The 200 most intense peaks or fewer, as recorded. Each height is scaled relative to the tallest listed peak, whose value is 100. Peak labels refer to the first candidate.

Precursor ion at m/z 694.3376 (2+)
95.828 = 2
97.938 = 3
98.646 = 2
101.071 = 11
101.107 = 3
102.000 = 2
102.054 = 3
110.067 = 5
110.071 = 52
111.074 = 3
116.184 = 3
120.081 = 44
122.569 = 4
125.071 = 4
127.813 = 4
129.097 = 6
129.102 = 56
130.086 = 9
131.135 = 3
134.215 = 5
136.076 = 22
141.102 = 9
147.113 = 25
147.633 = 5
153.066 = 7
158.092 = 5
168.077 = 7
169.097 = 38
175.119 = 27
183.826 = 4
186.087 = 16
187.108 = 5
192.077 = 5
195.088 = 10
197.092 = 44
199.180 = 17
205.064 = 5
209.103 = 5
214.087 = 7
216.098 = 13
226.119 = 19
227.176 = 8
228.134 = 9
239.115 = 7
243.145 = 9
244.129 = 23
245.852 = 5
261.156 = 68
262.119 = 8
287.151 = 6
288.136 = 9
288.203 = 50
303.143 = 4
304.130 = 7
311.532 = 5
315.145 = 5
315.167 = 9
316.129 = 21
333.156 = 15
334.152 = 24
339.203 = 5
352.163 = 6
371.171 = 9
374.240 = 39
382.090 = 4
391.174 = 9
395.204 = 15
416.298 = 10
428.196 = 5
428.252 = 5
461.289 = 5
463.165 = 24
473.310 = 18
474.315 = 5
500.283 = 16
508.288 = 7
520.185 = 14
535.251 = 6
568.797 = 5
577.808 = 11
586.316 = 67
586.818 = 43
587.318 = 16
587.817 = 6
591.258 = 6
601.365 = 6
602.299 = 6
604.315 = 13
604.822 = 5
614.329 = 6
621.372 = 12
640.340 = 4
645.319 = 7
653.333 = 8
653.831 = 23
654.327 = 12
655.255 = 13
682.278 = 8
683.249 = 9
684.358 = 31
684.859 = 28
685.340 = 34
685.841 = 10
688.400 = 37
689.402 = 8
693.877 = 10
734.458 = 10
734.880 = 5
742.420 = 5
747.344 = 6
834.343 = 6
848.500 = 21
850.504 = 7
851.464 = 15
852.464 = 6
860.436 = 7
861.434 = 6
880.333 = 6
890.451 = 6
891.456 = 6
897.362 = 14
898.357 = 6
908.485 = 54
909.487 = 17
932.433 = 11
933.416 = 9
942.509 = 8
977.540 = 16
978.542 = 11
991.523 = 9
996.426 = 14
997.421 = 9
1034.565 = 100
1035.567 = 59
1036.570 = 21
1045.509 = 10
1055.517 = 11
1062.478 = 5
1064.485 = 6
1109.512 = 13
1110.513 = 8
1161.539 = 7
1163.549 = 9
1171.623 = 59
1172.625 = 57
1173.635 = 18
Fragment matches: 101.071 (a1), 101.107 (K immonium), 120.081 (F immonium), 129.102 (y1-H2O), 130.086 (y1-NH3), 136.076 (Y immonium), 147.113 (y1), 158.092 (a2), 168.077 (b2-H2O), 186.087 (b2), 243.145 (y2-H2O), 244.129 (y2-NH3), 261.156 (y2), 315.145 (b3-H2O), 315.167 (internal SQV), 316.129 (b3-NH3), 333.156 (b3), 374.240 (y3), 428.252 (internal SQVI), 463.165 (b4-NH3), 473.310 (y4), 474.315 (y4 isotope), 520.185 (b5-NH3), 601.365 (y5), 683.249 (b6-NH3), 685.340 (precursor-H2O 2+), 685.841 (precursor-H2O 2+ isotope), 688.400 (y6), 689.402 (y6 isotope), 851.464 (y7), 852.464 (y7 isotope), 897.362 (b8-H2O), 898.357 (b8-H2O isotope), 908.485 (y8), 909.487 (y8 isotope), 991.523 (y9-CH4SO), 996.426 (b9-H2O), 997.421 (b9-H2O isotope), 1055.517 (y9), 1109.512 (b10-H2O), 1110.513 (b10-H2O isotope)
Rank 1: QGFM[Oxidation]GYSQVINK
Estimated probability: 99%
Mods: oxidation on M4
Chemical formula: C61H94N16O19S
Theoretical neutral mass: 1386.6602 Da
Precursor error: +0.3 ppm
Backbone bonds with an ion: 10 of 11
Precursor neutral mass: 1386.661 Da
Order taken from the database: Q1-G2

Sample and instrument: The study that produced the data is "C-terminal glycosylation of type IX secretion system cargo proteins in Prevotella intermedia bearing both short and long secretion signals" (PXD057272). Organism of origin: Prevotella intermedia ATCC 25611 = DSM 20706. Sample details: strain: ATCC 25611; medium: brain-heart infusion and tryptic soy broth with hemin, vitamin K and cysteine; time: 24 h growth. Protease: trypsin. Spectra from Orbitrap Fusion Lumos.